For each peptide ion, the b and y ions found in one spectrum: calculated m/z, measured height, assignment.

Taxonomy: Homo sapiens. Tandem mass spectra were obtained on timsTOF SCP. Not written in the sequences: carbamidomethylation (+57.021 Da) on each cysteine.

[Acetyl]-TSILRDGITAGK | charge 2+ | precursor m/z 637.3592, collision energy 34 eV
231.10 -> 5790 (b(2))
344.18 -> 5683 (b(3))
457.27 -> 9999 (b(4))
785.42 -> 5209 (b(7))
817.45 -> 8842 (y(8))
930.54 -> 4316 (y(9))
999.55 -> 3051 (b(9))
1043.62 -> 2842 (y(10))

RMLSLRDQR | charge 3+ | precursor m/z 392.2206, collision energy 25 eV
303.18 -> 9999 (y(2))
344.20 -> 9120 (y(5)++)
401.23 -> 6889 (b(3))
418.20 -> 2702 (y(3))
436.74 -> 5947 (b(7)++)
444.26 -> 9525 (y(7)++)
488.26 -> 6015 (b(4))
509.78 -> 5136 (y(8)++)
601.35 -> 3039 (b(5))
1018.55 -> 608 (y(8))

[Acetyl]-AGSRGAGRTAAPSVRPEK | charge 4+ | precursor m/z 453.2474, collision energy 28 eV
358.21 -> 4436 (y(6)++)
373.21 -> 1880 (y(3))
406.73 -> 5224 (y(7)++)
414.21 -> 3608 (b(4))
428.72 -> 3383 (b(9)++)
442.25 -> 4135 (y(8)++)
464.24 -> 7182 (b(10)++)
471.23 -> 2368 (b(5))
499.76 -> 9999 (b(11)++)
529.31 -> 4360 (y(4))
542.27 -> 2368 (b(6))
548.29 -> 4135 (b(12)++)
591.80 -> 3571 (b(13)++)
628.38 -> 2030 (y(5))
634.86 -> 6391 (y(12)++)
641.34 -> 1692 (b(14)++)
698.89 -> 3459 (y(14)++)
715.41 -> 1354 (y(6))
755.39 -> 2556 (b(8))
812.46 -> 2593 (y(7))

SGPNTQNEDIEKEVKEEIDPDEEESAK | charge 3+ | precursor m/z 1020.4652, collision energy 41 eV
585.26 -> 5893 (b(6))
699.31 -> 6186 (b(7))
771.36 -> 9999 (b(14)++)
828.35 -> 4509 (b(8))
904.39 -> 4970 (y(8))
1020.99 -> 4624 (b(18)++)
1132.50 -> 4277 (y(10))

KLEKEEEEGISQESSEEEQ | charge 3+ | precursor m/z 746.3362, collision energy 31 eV
276.12 -> 9862 (y(2))
405.16 -> 6894 (y(3))
508.25 -> 6825 (b(8)++)
534.20 -> 6415 (y(4))
536.76 -> 6620 (b(9)++)
593.30 -> 6274 (b(10)++)
621.24 -> 4826 (y(5))
636.82 -> 9999 (b(11)++)
700.85 -> 9652 (b(12)++)
708.27 -> 4482 (y(6))
757.41 -> 4758 (b(6))
765.37 -> 5449 (b(13)++)
808.89 -> 6825 (b(14)++)
837.31 -> 2690 (y(7))
852.40 -> 7655 (b(15)++)
916.92 -> 6137 (b(16)++)
965.37 -> 3794 (y(8))
981.44 -> 7309 (b(17)++)
1015.49 -> 4274 (b(8))
1045.97 -> 8070 (b(18)++)
1052.40 -> 4965 (y(9))
1054.95 -> 2275 (y(18)++)
1185.60 -> 6552 (b(10))

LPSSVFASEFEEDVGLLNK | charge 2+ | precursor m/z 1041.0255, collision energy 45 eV
261.16 -> 5561 (y(2))
374.24 -> 7192 (y(3))
385.21 -> 5253 (b(4))
484.28 -> 9999 (b(5))
487.32 -> 4846 (y(4))
544.35 -> 6122 (y(5))
631.34 -> 2805 (b(6))
643.41 -> 4438 (y(6))
702.38 -> 4746 (b(7))
758.44 -> 3061 (y(7))
789.41 -> 2805 (b(8))
887.48 -> 2907 (y(8))
918.46 -> 2142 (b(9))
1016.53 -> 3164 (y(9))
1163.59 -> 2805 (y(10))
1194.57 -> 4030 (b(11))
1323.61 -> 459 (b(12))
1379.67 -> 4030 (y(12))

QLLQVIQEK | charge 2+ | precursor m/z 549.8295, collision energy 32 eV
242.15 -> 6567 (b(2))
355.23 -> 3488 (b(3))
404.21 -> 8544 (y(3))
517.30 -> 9999 (y(4))
582.36 -> 3257 (b(5))
616.37 -> 5986 (y(5))
744.43 -> 4301 (y(6))
857.51 -> 8544 (y(7))

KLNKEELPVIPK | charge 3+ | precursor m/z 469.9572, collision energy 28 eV
242.19 -> 3549 (b(2))
244.17 -> 9999 (y(2))
277.19 -> 4770 (y(5)++)
356.23 -> 3894 (b(3))
357.25 -> 3779 (y(3))
371.71 -> 4314 (b(6)++)
428.25 -> 2671 (b(7)++)
456.32 -> 4770 (y(4))
462.77 -> 3435 (y(8)++)
476.78 -> 6830 (b(8)++)
484.32 -> 3130 (b(4))
526.31 -> 4389 (b(9)++)
526.82 -> 4160 (y(9)++)
553.37 -> 9579 (y(5))
583.84 -> 5419 (y(10)++)
613.37 -> 2175 (b(5))
631.38 -> 5341 (b(11)++)
640.38 -> 3281 (y(11)++)
666.45 -> 3740 (y(6))
742.41 -> 3130 (b(6))
795.50 -> 4580 (y(7))
855.49 -> 3281 (b(7))
952.55 -> 2976 (b(8))
1051.61 -> 3779 (b(9))
1052.64 -> 2099 (y(9))